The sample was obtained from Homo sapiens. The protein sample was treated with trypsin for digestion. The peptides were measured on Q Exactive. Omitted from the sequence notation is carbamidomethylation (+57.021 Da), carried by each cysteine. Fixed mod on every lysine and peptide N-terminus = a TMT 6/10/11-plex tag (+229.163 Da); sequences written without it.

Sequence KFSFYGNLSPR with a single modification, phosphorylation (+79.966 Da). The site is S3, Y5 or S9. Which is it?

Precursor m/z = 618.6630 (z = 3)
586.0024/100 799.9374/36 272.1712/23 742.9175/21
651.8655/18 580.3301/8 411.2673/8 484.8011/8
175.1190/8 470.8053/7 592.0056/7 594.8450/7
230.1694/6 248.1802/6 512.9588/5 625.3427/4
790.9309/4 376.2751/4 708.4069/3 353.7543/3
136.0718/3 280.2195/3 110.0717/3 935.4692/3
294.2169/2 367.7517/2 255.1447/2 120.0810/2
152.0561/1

The modification is placed on S9, which gives KFSFYGNLS(+79.97)PR. The assignment to S9 agrees with b6++ at 594.8450, b7++ at 651.8655 and b8++ at 708.4069, while the assignment to Y5 does not. The fragment evidence, b3++ at 411.2673, b4++ at 484.8011 and b7++ at 651.8655, agrees with S9 but not with S3.

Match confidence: almost certain
Identified fragments: {"prec-H3PO4+++": 586.0024, "y2": 272.1712, "b9-H3PO4++": 742.9175, "b7++": 651.8655, "b3++": 411.2673, "b4++": 484.8011, "y1": 175.1190, "b6++": 594.8450, "intact tag": 230.1694, "y6-H3PO4": 625.3427, "b8++": 708.4069, "y8-H3PO4": 935.4692, "b1++": 294.2169, "b2++": 367.7517, "y2-NH3": 255.1447, "immonium F": 120.0810}